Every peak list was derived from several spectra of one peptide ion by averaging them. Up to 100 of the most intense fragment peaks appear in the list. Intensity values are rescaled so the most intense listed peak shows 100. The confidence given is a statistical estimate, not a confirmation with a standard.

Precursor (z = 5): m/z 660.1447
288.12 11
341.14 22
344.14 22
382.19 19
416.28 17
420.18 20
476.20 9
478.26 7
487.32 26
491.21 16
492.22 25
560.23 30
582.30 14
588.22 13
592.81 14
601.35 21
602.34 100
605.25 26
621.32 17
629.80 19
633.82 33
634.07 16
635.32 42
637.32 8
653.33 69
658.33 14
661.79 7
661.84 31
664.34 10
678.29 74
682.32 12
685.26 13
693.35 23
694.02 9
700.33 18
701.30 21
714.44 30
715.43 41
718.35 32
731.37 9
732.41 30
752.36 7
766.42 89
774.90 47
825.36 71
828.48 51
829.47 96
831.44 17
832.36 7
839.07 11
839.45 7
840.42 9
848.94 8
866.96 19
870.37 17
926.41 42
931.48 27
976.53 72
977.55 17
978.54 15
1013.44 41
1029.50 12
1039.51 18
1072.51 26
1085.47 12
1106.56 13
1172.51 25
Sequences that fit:
#1 MIHISALPQDISEEAILNHVSEHGTVLNTK [90%]
Mods: none
Fragment matches: [(766.42, "b7"), (653.33, "b6"), (774.90, "y14^2"), (635.32, "b6-18"), (718.35, "b13^2"), (732.41, "y7"), (931.48, "b17^2"), (693.35, "y19^3"), (341.14, "internal PQD"), (866.96, "y16^2"), (382.19, "b3"), (1039.51, "y19^2"), (831.44, "y15^2"), (621.32, "y17^3"), (592.81, "y11^2"), (582.30, "b5"), (1106.56, "b10"), (664.34, "y18^3")]

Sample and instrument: Derived from Zea mays. Dissociation method: CID.